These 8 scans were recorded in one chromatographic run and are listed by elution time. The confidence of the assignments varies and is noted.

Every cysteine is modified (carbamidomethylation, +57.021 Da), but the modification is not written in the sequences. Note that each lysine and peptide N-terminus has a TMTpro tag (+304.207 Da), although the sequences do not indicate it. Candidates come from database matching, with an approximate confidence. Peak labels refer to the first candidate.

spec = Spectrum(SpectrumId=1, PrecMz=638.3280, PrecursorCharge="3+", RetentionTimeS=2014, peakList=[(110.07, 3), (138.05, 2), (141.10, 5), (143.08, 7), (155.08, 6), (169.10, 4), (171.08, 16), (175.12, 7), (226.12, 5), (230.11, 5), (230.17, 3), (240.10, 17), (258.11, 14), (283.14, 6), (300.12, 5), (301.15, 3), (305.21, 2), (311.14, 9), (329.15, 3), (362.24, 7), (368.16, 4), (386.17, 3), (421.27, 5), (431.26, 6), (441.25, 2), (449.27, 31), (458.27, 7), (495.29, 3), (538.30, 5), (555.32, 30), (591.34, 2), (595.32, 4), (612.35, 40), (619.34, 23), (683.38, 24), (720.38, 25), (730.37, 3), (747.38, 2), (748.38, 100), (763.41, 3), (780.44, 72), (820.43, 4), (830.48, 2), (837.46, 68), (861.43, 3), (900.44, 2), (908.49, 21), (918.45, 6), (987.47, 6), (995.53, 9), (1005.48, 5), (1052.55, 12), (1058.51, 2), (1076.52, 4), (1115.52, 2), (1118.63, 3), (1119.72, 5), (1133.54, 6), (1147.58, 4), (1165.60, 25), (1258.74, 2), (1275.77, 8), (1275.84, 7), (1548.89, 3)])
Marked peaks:
m/z 175.12: y(1)
m/z 458.27: y(4)
m/z 555.32: y(5)
m/z 612.35: y(6)
m/z 683.38: y(7)
m/z 780.44: y(8)
m/z 837.46: y(9)
m/z 908.49: y(10)
m/z 995.53: y(11)
m/z 1052.55: y(12)
m/z 1165.60: y(13)
m/z 362.24: b(1)
m/z 449.27: b(2)
m/z 619.34: b(4)
m/z 748.38: b(5)
m/z 861.43: b(6)
m/z 918.45: b(7)
m/z 1005.48: b(8)
m/z 1076.52: b(9)
m/z 1133.54: b(10)
m/z 441.25: y(4)-NH3
m/z 538.30: y(5)-NH3
m/z 595.32: y(6)-NH3
m/z 763.41: y(8)-NH3
m/z 820.43: y(9)-NH3
m/z 1147.58: y(13)-H2O
m/z 431.26: b(2)-H2O
m/z 730.37: b(5)-H2O
m/z 900.44: b(7)-H2O
m/z 987.47: b(8)-H2O
m/z 1058.51: b(9)-H2O
m/z 1115.52: b(10)-H2O
m/z 421.27: a(2)
m/z 591.34: a(4)
m/z 720.38: a(5)
m/z 141.10: internal-PA-CO
m/z 143.08: internal-P(ox)G-CO
m/z 155.08: internal-GP
m/z 169.10: internal-PA
m/z 171.08: internal-P(ox)G
m/z 226.12: internal-AGP
m/z 240.10: internal-SP(ox)G-H2O
m/z 258.11: internal-SP(ox)G
m/z 283.14: internal-GPAG
m/z 300.12: internal-P(ox)GE
m/z 329.15: internal-P(ox)GSA
m/z 386.17: internal-P(ox)GSAG
m/z 305.21: cleaved tag
Leading candidate: GSP(ox)GEP(ox)GSAGPAGPP(ox)GLR 0.75; or none of these 0.25

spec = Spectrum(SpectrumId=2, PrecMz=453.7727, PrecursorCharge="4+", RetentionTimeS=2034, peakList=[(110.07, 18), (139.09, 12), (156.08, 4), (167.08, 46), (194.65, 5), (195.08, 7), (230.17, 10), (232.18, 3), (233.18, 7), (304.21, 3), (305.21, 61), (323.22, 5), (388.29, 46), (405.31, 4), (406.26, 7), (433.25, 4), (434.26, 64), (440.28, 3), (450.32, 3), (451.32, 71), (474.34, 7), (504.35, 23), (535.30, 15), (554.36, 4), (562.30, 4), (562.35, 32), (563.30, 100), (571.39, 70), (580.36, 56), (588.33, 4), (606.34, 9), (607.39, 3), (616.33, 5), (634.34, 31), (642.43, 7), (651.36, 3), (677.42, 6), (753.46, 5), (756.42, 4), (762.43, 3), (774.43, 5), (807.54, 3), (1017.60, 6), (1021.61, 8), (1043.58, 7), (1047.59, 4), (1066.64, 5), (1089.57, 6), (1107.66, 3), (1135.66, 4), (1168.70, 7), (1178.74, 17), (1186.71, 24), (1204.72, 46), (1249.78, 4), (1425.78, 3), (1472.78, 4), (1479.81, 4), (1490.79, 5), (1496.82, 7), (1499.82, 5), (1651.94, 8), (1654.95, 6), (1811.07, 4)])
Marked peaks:
m/z 451.32: y(1)
m/z 580.36: y(2)
m/z 677.42: y(3)
m/z 1178.74: y(5)
m/z 1249.78: y(6)
m/z 434.26: b(1)
m/z 563.30: b(2)
m/z 634.34: b(3)
m/z 1066.64: b(4)
m/z 1135.66: b(5)
m/z 562.35: y(2)-H2O
m/z 616.33: b(3)-H2O
m/z 406.26: a(1)
m/z 535.30: a(2)
m/z 606.34: a(3)
m/z 1107.66: a(5)
m/z 139.09: internal-S(-h2o)P-CO
m/z 167.08: internal-S(-h2o)P
m/z 504.35: internal-AK
m/z 305.21: cleaved tag
Leading candidate: EEAKS(-h2o)PEK 0.90

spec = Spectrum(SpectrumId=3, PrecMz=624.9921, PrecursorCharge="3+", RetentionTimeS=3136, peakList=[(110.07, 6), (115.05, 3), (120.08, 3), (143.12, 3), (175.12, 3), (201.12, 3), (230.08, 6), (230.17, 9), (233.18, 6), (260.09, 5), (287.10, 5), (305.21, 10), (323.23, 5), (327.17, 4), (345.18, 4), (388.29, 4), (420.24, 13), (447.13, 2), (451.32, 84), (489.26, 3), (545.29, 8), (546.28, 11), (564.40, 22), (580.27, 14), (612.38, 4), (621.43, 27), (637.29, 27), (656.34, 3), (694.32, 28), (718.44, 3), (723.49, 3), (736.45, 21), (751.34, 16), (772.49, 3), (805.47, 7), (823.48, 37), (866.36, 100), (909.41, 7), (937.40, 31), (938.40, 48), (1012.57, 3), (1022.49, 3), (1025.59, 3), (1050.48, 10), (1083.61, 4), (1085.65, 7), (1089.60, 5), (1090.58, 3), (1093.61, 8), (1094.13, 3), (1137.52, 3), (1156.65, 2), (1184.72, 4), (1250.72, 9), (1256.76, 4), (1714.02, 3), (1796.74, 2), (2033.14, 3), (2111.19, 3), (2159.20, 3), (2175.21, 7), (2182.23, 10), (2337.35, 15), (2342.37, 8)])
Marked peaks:
m/z 451.32: y(1)
m/z 564.40: y(2)
m/z 621.43: y(3)
m/z 736.45: y(4)
m/z 823.48: y(5)
m/z 420.24: b(1)
m/z 580.27: b(2)
m/z 637.29: b(3)
m/z 694.32: b(4)
m/z 751.34: b(5)
m/z 866.36: b(6)
m/z 937.40: b(7)
m/z 1050.48: b(8)
m/z 1137.52: b(9)
m/z 718.44: y(4)-H2O
m/z 805.47: y(5)-H2O
m/z 909.41: a(7)
m/z 1022.49: a(8)
m/z 115.05: internal-GG
m/z 201.12: internal-LS
m/z 230.08: internal-GGD
m/z 260.09: internal-SN(deam)G
m/z 287.10: internal-GGGD
m/z 305.21: cleaved tag
Leading candidate: DCGGGDALSN(deam)GIK 0.90

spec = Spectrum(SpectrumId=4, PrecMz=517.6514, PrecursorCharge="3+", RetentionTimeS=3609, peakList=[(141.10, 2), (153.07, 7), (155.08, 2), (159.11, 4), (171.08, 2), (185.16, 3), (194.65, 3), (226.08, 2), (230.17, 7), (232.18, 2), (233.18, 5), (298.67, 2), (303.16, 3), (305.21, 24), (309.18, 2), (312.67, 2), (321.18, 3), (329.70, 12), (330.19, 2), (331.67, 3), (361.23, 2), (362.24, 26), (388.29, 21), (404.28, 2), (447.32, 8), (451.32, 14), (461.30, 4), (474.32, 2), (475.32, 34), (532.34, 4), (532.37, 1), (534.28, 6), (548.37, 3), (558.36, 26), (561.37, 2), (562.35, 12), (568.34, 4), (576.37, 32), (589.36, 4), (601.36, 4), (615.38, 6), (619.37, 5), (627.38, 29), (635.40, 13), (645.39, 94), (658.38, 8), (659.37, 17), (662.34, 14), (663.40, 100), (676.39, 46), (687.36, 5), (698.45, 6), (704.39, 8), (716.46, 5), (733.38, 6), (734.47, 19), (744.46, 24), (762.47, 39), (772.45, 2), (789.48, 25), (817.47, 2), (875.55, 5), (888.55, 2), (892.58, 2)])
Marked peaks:
m/z 451.32: y(1)
m/z 676.39: y(3)
m/z 789.48: y(4)
m/z 888.55: y(5)
m/z 362.24: b(1)
m/z 475.32: b(2)
m/z 576.37: b(3)
m/z 663.40: b(4)
m/z 762.47: b(5)
m/z 875.55: b(6)
m/z 561.37: y(2)-H2O
m/z 562.35: y(2)-NH3
m/z 658.38: y(3)-H2O
m/z 659.37: y(3)-NH3
m/z 330.19: y(3)-NH3²⁺
m/z 772.45: y(4)-NH3
m/z 558.36: b(3)-H2O
m/z 645.39: b(4)-H2O
m/z 744.46: b(5)-H2O
m/z 447.32: a(2)
m/z 548.37: a(3)
m/z 635.40: a(4)
m/z 734.47: a(5)
m/z 226.08: internal-N(-nh3)Q
m/z 305.21: cleaved tag
Leading candidate: GLTSVIN(-nh3)QK 0.70; or none of these 0.30

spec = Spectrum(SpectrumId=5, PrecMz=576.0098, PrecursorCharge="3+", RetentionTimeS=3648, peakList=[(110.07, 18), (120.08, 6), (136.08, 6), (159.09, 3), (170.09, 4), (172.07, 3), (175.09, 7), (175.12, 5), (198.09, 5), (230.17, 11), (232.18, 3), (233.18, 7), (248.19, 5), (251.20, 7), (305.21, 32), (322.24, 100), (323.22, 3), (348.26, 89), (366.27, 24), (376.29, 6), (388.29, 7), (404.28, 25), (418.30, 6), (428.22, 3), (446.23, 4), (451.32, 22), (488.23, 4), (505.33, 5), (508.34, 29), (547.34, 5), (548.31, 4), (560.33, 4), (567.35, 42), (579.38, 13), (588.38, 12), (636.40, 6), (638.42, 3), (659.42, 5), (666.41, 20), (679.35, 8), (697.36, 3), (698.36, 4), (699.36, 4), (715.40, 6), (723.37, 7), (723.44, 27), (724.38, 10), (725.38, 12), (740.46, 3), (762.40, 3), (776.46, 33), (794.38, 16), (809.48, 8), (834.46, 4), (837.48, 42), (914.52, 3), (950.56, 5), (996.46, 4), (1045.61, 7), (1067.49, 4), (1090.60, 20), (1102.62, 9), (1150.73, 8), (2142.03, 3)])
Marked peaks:
m/z 451.32: y(1)
m/z 508.34: y(2)
m/z 579.38: y(3)
m/z 636.40: y(4)
m/z 776.46: y(6)
m/z 404.28: b(1)
m/z 567.35: b(2)
m/z 666.41: b(3)
m/z 723.44: b(4)
m/z 837.48: b(5)
m/z 950.56: b(6)
m/z 376.29: a(1)
m/z 638.42: a(3)
m/z 809.48: a(5)
m/z 198.09: internal-GT(-h2o)G
m/z 136.08: immonium Y
m/z 305.21: cleaved tag
Leading candidate: VYVGNLGT(-h2o)GAGK 0.90

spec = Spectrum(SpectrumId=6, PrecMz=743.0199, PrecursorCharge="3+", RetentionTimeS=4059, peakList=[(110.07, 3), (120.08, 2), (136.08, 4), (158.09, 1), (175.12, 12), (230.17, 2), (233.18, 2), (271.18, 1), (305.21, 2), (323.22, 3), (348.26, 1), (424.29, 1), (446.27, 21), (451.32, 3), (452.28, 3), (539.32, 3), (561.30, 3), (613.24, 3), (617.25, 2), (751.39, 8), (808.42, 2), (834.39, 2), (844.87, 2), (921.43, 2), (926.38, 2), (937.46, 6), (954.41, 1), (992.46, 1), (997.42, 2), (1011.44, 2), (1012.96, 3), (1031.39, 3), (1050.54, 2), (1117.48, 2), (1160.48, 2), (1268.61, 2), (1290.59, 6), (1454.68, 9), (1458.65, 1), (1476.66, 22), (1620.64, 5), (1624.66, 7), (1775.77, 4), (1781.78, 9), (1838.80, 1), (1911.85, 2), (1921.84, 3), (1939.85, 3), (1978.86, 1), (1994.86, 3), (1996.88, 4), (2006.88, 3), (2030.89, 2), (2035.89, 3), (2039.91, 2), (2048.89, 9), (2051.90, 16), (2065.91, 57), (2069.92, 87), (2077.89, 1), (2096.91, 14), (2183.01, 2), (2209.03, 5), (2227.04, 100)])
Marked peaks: -
Leading candidate: not identified

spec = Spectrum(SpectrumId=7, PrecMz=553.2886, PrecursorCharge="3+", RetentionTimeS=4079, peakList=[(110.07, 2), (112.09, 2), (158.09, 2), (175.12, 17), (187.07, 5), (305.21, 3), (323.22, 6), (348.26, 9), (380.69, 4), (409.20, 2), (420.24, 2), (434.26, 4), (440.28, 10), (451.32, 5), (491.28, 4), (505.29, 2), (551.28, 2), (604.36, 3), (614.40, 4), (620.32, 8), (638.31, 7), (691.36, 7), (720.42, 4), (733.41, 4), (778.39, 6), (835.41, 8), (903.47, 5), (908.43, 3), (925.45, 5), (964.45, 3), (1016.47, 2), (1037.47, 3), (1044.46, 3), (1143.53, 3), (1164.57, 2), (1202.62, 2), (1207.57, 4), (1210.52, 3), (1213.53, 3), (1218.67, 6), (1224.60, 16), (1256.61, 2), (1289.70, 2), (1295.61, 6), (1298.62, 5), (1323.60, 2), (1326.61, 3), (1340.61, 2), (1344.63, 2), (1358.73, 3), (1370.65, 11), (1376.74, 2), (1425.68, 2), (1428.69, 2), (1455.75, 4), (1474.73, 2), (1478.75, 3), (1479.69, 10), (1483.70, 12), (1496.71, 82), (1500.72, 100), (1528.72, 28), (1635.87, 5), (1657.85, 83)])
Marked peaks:
m/z 175.12: y(1)
m/z 614.40: y(5)
m/z 925.45: y(7)
m/z 1224.60: y(10)
m/z 434.26: b(1)
m/z 491.28: b(2)
m/z 604.36: b(3)
m/z 733.41: b(4)
m/z 1044.46: b(6)
m/z 1143.53: b(7)
m/z 1256.61: b(8)
m/z 1370.65: b(9)
m/z 158.09: y(1)-NH3
m/z 908.43: y(7)-NH3
m/z 1037.47: y(8)-NH3
m/z 1207.57: y(10)-NH3
m/z 1016.47: a(6)
m/z 1657.85: precursor
m/z 112.09: immonium R-NH3
m/z 305.21: cleaved tag
Leading candidate: EGIECEVINLR, carrying a sodium ion in place of a proton (+21.982 Da) at an undetermined site 0.90

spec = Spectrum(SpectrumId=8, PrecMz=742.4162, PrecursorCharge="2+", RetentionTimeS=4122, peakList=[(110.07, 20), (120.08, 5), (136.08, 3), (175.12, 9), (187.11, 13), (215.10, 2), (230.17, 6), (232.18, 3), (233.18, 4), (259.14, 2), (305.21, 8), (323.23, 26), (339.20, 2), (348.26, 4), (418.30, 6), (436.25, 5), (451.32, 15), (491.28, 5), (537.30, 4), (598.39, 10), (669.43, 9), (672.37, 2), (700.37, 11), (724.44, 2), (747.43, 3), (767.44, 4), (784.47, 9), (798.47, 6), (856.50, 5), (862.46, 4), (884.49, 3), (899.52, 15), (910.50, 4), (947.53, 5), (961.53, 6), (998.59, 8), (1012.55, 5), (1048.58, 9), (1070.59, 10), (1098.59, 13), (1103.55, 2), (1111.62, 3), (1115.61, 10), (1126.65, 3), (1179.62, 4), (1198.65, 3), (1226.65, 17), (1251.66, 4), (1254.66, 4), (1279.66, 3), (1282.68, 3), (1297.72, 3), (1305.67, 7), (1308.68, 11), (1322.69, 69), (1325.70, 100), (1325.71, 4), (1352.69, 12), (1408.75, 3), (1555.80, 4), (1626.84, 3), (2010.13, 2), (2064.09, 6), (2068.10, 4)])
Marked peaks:
m/z 175.12: y(1)
m/z 784.47: y(7)
m/z 947.53: y(8)
m/z 1048.58: y(9)
m/z 436.25: b(1)
m/z 537.30: b(2)
m/z 700.37: b(3)
m/z 910.50: b(5)
m/z 259.14: y(2)-NH3
m/z 767.44: y(7)-NH3
m/z 672.37: a(3)
m/z 136.08: immonium Y
m/z 305.21: cleaved tag
Leading candidate: MTYPLQGLTR 0.80; or none of these 0.20

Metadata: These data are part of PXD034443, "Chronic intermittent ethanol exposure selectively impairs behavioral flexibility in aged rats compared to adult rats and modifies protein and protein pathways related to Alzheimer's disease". The analysed material came from Rattus norvegicus. Conditions of this sample: material: hippocampus; time: aged (70 weeks old at start); tmt mix: ethanol gavage and water gavage rats; fraction: 15. The peptides come from proteins digested with trypsin. Mass spectrometer used: Q Exactive HF.